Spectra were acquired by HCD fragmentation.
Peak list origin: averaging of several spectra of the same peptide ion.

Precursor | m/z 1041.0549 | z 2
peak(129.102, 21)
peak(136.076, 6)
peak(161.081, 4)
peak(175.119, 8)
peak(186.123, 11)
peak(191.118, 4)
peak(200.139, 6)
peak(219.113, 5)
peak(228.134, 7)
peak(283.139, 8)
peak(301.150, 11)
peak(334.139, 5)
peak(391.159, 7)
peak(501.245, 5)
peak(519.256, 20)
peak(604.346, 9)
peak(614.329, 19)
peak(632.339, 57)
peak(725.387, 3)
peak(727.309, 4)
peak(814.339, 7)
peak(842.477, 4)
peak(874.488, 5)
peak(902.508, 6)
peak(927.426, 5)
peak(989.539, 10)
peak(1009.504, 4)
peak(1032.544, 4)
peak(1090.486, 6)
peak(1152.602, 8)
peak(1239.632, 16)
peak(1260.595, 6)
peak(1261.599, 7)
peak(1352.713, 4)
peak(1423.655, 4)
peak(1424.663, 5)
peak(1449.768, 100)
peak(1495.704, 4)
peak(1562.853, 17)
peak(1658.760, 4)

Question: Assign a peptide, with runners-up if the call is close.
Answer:
1. AFDGKLPISYSGGASQLTIR (0.99)

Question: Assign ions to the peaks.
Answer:
m/z 136.08: imm(Y)
m/z 175.12: y1
m/z 186.12: int(GK)
m/z 191.12: a2
m/z 219.11: b2
m/z 301.15: int(DGK)
m/z 334.14: b3
m/z 391.16: b4
m/z 501.25: b5-H2O
m/z 519.26: b5
m/z 604.35: a6
m/z 614.33: b6-H2O
m/z 632.34: b6
m/z 725.39: y14 2+
m/z 842.48: b8
m/z 874.49: y17 2+
m/z 902.51: y9
m/z 989.54: y10
m/z 1032.54: parent-NH3 2+
m/z 1152.60: y11
m/z 1239.63: y12
m/z 1352.71: y13
m/z 1449.77: y14
m/z 1562.85: y15

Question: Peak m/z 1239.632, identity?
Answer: The peak at m/z 1239.632 is assigned to y12, which represents the last 12 residues (SYSGGASQLTIR), charge 1+.

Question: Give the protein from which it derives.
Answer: Putative oxidoreductase YgfK (ygfK, Q46811), residues 354 to 373.

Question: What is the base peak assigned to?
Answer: The ion observed at m/z 1449.768 is y14. It represents the last 14 residues (PISYSGGASQLTIR), charge 1+.